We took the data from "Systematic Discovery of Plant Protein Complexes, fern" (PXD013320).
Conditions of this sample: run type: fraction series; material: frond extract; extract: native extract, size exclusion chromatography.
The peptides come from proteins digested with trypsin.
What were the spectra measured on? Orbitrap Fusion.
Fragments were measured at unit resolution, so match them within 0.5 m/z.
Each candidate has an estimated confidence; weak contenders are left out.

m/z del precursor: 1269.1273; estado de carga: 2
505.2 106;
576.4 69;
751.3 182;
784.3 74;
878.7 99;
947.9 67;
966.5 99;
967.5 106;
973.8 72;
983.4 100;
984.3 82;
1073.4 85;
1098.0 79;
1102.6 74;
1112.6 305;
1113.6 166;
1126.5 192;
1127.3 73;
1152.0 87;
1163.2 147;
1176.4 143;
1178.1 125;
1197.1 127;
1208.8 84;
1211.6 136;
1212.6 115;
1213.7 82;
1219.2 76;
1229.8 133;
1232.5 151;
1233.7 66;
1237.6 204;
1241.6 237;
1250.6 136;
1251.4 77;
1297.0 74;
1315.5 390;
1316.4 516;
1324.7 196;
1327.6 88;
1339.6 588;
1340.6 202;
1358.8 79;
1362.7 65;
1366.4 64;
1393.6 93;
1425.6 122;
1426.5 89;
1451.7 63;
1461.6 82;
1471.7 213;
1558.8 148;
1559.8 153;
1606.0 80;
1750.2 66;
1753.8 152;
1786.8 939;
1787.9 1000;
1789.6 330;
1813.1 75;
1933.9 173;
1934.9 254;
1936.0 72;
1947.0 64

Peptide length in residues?
Peptide length = 23 residues.

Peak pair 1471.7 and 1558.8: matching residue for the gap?
Peak-to-peak difference 87.1; matches serine (S), residue mass 87.0.

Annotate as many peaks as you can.
y8 (784.3) | y10 +QA (983.4) | y11 +E (1112.6) | y12 +V (1211.6) | y13 +L (1324.7) | y14 +F (1471.7) | y15 +S (1558.8) | y17 +PM (1786.8) | y18 +F (1933.9) | y18++ (967.5) | y21++ +YEV (1163.2) | b4 (505.2) | b6 +VF (751.3) | b12 (1425.6) | b15 +EQA (1753.8) | y10-NH3 (966.5) | a5 (576.4) | y11 M+1 (1113.6) | y12 M+1 (1212.6) | b12 M+1 (1426.5) | y15 M+1 (1559.8) | y17 M+1 (1787.9) | y18 M+1 (1934.9)

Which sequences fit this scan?
VLYEVFPMSFLVEQAGGM[Oxidation]AFTGK
Probability correct: 99%